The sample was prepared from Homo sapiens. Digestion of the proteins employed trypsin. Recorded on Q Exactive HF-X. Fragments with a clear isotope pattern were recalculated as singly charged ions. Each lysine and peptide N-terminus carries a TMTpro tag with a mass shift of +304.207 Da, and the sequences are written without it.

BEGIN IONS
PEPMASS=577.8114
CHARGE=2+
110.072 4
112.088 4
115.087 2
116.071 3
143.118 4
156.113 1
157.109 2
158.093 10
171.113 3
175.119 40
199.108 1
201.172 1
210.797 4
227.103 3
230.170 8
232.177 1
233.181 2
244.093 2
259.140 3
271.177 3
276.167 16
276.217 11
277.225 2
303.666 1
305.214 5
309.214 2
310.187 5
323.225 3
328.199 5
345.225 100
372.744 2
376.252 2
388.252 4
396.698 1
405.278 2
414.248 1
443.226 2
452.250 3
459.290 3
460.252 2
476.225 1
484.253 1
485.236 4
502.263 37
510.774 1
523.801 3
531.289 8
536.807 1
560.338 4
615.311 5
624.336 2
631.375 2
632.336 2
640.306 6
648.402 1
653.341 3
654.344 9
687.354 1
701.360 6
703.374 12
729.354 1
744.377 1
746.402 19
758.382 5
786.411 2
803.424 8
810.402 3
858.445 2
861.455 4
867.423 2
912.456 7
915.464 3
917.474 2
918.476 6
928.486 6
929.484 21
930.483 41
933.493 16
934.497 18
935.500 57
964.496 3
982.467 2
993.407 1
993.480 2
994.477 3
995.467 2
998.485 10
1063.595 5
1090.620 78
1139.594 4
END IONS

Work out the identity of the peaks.
345.23: y3, 175.12: y1, 746.40: b5-CH4SO, 703.37: y7, 158.09: y1-NH3, 803.42: b6-CH4SO, 531.29: y5, 328.20: y3-NH3, 305.21: cleaved tag, 615.31: y6-NH3, 112.09: immonium R-NH3, 560.34: b3-CH4SO, 810.40: b5, 452.25: b1, 459.29: b2-CH4SO, 271.18: y2-NH3, 443.23: y4-NH3, 631.38: b4-CH4SO, 460.25: y4, 632.34: y6, 867.42: b6, 624.34: b3, 244.09: ADG internal, 157.11: y1-H2O

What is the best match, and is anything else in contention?
  M(ox)ATADGLR [99%]

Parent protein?
Neutral alpha-glucosidase AB (GANAB, Q14697), residues 581 to 588.

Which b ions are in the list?
b1, b3, b5 and b6.